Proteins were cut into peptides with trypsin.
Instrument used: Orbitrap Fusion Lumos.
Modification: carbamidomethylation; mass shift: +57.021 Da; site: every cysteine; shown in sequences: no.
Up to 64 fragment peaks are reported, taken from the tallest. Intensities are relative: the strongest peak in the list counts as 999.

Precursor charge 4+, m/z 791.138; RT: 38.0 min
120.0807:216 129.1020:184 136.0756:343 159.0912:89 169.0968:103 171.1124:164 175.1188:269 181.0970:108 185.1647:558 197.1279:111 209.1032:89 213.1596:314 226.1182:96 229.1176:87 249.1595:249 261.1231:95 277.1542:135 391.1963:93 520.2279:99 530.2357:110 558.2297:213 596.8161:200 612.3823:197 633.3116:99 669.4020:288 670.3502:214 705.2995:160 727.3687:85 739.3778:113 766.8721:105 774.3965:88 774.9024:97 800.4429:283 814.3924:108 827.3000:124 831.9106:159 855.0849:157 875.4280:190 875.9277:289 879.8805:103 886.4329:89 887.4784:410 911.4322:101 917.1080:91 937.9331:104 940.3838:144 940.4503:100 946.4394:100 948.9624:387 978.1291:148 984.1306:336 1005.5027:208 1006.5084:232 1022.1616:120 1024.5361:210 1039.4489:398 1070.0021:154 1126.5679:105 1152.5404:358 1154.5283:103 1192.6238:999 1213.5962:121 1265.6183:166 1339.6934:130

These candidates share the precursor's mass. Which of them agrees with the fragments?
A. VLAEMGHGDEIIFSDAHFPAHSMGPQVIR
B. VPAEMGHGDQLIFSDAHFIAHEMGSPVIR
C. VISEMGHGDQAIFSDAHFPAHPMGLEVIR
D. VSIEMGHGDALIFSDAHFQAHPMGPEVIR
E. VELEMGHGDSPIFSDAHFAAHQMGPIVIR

Answer: A
Match counts for b and y ions: 23 for A, 2 for B, 2 for C, 1 for D and 4 for E.

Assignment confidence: 0.99
Identified fragments:
y11 1192.6238
a2 185.1647
y8 887.4784
b10 1039.4489
y17^2+ 948.9624
b11 1152.5404
b2 213.1596
y16^2+ 13C 875.9277
y6 669.4020
y7 800.4429
y1 175.1188
imm(F) 120.0807
y12^2+ 670.3502
y9 1024.5361
y18^2+ 1005.5027
y11^2+ 596.8161
y5 612.3823
y16^2+ 875.4280
b12 1265.6183
y15^2+ 831.9106
y12 1339.6934
y20^2+ 1126.5679
internal-PA 169.0968
y17-17^2+ 940.4503
b10^2+ 520.2279
b12^2+ 633.3116
y14^2+ 13C 774.9024
internal-PQ 226.1182
y25^3+ 917.1080
internal-AH 209.1032
y14^2+ 774.3965